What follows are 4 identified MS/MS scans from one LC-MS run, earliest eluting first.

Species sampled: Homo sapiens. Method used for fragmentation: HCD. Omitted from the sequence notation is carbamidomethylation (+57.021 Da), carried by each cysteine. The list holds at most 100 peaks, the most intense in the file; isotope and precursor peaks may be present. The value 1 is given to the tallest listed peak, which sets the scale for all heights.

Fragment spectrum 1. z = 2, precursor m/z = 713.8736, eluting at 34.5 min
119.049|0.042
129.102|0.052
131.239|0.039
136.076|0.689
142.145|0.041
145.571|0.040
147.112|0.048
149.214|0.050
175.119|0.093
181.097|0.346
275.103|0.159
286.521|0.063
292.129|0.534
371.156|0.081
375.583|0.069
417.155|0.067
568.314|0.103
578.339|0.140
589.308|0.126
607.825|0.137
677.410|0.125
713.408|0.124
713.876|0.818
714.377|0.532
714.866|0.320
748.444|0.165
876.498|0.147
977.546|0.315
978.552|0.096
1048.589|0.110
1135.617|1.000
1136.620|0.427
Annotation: 136.076 -> immonium Y, 175.119 -> y1, 275.103 -> b2-NH3, 292.129 -> b2, 568.314 -> y10++, 578.339 -> y4, 677.410 -> y5, 713.876 -> parent++, 714.377 -> parent++ isotope, 748.444 -> y6, 876.498 -> y7, 977.546 -> y8, 978.552 -> y8 isotope, 1048.589 -> y9, 1135.617 -> y10, 1136.620 -> y10 isotope
Suggested sequence: YQSATQAVFQKR, near certain
Mods: none
Precursor error: -2.7 ppm
Bonds covered: 8 of 11
Protein: Geranylgeranyl transferase type-2 subunit alpha (RABGGTA, Q92696)
Taxon: Homo sapiens

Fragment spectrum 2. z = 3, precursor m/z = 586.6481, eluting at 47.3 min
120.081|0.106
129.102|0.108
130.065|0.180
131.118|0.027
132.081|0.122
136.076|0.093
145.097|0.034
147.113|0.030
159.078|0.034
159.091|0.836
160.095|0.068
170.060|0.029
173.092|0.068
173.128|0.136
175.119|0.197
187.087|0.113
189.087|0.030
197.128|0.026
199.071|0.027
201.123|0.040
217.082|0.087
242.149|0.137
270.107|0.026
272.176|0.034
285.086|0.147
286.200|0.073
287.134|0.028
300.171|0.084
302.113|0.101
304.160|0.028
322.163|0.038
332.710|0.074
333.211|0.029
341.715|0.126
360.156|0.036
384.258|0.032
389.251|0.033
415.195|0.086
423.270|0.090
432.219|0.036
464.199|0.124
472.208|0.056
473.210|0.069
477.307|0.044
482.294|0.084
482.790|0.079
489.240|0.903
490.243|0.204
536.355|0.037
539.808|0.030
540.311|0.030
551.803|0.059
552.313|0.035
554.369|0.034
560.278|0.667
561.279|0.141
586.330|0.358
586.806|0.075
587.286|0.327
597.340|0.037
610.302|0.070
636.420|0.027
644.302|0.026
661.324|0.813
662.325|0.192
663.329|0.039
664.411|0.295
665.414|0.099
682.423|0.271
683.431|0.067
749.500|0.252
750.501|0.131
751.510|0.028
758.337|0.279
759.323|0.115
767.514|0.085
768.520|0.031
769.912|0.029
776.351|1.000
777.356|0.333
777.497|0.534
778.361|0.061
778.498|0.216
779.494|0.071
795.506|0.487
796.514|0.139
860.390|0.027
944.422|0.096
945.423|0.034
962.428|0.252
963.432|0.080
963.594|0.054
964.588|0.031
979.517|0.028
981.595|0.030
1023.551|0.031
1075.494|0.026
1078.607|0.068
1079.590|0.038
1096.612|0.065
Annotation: 145.097 -> internal-TA-CO, 159.091 -> immonium W, 160.095 -> immonium W isotope, 173.092 -> internal-TA, 175.119 -> y1, 189.087 -> internal-DT-CO, 199.071 -> internal-DT-H2O, 217.082 -> internal-DT, 272.176 -> internal-IW-CO, 287.134 -> y2-NH3, 300.171 -> internal-IW, 302.113 -> internal-WD, 304.160 -> y2, 322.163 -> y6-H2O++, 415.195 -> y3-NH3, 432.219 -> y3, 472.208 -> y4-NH3, 473.210 -> y8-NH3++, 482.294 -> b8-H2O++, 482.790 -> b8-NH3++, 489.240 -> y4, 490.243 -> y4 isotope, 539.808 -> b9-H2O++, 540.311 -> b9-H2O++ isotope, 560.278 -> y5, 561.279 -> y5 isotope, 644.302 -> y6-NH3, 661.324 -> y6, 662.325 -> y6 isotope, 663.329 -> y6 2nd isotope, 758.337 -> y7-H2O, 759.323 -> y7-NH3, 776.351 -> y7, 777.356 -> y7 isotope, 778.361 -> y7 2nd isotope, 944.422 -> y8-H2O, 945.423 -> y8-H2O isotope, 962.428 -> y8, 963.432 -> y8 isotope, 963.594 -> b8-H2O, 981.595 -> b8, 1078.607 -> b9-H2O, 1079.590 -> b9-NH3, 1096.612 -> b9
Suggested sequence: KRVNLAIWDTAGQER with an M+1 precursor, very likely
Mods: none
Bonds covered: 8 of 14
Protein: Ras-related protein Rab-21 (RAB21, Q9UL25)
Taxon: Homo sapiens

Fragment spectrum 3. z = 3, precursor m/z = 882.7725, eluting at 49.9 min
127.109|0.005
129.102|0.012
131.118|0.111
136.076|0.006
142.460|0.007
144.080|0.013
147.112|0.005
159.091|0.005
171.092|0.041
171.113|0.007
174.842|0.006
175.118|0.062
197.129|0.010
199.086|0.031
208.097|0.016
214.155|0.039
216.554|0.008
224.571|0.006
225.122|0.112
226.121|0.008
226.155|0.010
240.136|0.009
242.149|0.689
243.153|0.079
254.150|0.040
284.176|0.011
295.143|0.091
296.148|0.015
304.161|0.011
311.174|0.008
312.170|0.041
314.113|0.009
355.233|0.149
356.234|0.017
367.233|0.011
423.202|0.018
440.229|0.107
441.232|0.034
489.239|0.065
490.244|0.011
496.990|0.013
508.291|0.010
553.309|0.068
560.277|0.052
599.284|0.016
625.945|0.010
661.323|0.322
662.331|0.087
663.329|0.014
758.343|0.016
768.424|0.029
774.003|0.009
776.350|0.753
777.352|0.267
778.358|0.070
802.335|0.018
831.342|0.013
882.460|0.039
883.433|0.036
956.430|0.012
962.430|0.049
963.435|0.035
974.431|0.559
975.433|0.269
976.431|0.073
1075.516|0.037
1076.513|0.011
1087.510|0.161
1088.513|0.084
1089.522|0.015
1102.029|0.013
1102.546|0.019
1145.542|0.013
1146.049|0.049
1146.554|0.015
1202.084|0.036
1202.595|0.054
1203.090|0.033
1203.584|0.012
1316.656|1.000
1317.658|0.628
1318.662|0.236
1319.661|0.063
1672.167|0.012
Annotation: 159.091 -> immonium W, 175.118 -> y1, 214.155 -> internal-LQ-CO, 242.149 -> internal-LQ, 243.153 -> internal-LQ isotope, 304.161 -> y2, 355.233 -> internal-LQI, 356.234 -> internal-LQI isotope, 489.239 -> y4, 490.244 -> y4 isotope, 560.277 -> y5, 661.323 -> y6, 662.331 -> y6 isotope, 663.329 -> y6 2nd isotope, 758.343 -> y7-H2O, 776.350 -> y7, 777.352 -> y7 isotope, 778.358 -> y7 2nd isotope, 962.430 -> y8, 963.435 -> y8 isotope, 1075.516 -> y9, 1076.513 -> y9 isotope, 1102.029 -> y19-NH3++, 1316.656 -> y11, 1317.658 -> y11 isotope, 1318.662 -> y11 2nd isotope, 1319.661 -> y11 3rd isotope
Suggested sequence: (ac)-RDLEVDGRFVTLQIWDTAGQER, very likely
Mods: acetylation on the N-terminus
Precursor error: -9.1 ppm
Bonds covered: 9 of 21
Protein: Ras-related protein Rab-9B (RAB9B, Q9NP90)
Taxon: Homo sapiens

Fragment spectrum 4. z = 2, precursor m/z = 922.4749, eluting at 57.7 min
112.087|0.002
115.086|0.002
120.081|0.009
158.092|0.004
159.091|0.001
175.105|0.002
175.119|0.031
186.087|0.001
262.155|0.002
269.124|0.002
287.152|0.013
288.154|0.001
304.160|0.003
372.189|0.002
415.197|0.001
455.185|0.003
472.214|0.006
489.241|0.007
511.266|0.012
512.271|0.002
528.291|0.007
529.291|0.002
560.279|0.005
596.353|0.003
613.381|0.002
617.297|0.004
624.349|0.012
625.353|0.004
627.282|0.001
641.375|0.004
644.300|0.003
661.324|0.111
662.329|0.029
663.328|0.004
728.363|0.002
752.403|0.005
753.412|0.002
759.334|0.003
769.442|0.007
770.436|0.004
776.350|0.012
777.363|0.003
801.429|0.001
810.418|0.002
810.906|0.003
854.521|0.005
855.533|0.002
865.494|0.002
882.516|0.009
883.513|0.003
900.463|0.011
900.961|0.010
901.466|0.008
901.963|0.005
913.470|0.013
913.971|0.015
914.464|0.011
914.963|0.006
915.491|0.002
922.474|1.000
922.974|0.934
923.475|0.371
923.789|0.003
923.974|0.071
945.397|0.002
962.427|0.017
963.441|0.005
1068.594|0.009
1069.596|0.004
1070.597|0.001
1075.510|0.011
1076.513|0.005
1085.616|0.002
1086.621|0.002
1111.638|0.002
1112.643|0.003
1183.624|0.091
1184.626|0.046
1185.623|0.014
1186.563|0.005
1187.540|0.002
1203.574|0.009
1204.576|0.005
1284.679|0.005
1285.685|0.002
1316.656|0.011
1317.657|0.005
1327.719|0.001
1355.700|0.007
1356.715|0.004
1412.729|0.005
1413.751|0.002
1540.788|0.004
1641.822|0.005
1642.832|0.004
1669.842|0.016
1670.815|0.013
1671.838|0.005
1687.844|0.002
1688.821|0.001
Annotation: 112.087 -> immonium R-NH3, 158.092 -> y1-NH3, 159.091 -> immonium W, 175.119 -> y1, 186.087 -> internal-GQ, 304.160 -> y2, 415.197 -> y3-NH3, 472.214 -> y4-NH3, 489.241 -> y4, 560.279 -> y5, 644.300 -> y6-NH3, 661.324 -> y6, 662.329 -> y6 isotope, 663.328 -> y6 2nd isotope, 752.403 -> b6-NH3, 753.412 -> b6-NH3 isotope, 759.334 -> y7-NH3, 776.350 -> y7, 865.494 -> b7-NH3, 882.516 -> b7, 883.513 -> b7 isotope, 913.470 -> parent-H2O++, 913.971 -> parent-H2O++ isotope, 922.474 -> parent++, 922.974 -> parent++ isotope, 923.475 -> parent++ 2nd isotope, 923.974 -> parent++ 3rd isotope, 945.397 -> y8-NH3, 962.427 -> y8, 1068.594 -> b8, 1069.596 -> b8 isotope, 1070.597 -> b8 2nd isotope, 1075.510 -> y9, 1076.513 -> y9 isotope, 1183.624 -> b9, 1184.626 -> b9 isotope, 1185.623 -> b9 2nd isotope, 1186.563 -> y10-NH3, 1203.574 -> y10, 1204.576 -> y10 isotope, 1284.679 -> b10, 1285.685 -> b10 isotope, 1316.656 -> y11, 1317.657 -> y11 isotope, 1355.700 -> b11, 1356.715 -> b11 isotope, 1412.729 -> b12, 1540.788 -> b13, 1641.822 -> a14, 1642.832 -> a14 isotope, 1669.842 -> b14
Suggested sequence: (ac)-ERTVLQLWDTAGQER, very likely
Mods: acetylation on the N-terminus
Precursor error: +6.9 ppm
Bonds covered: 11 of 14
Protein: Ras and EF-hand domain-containing protein (RASEF, Q8IZ41)
Taxon: Homo sapiens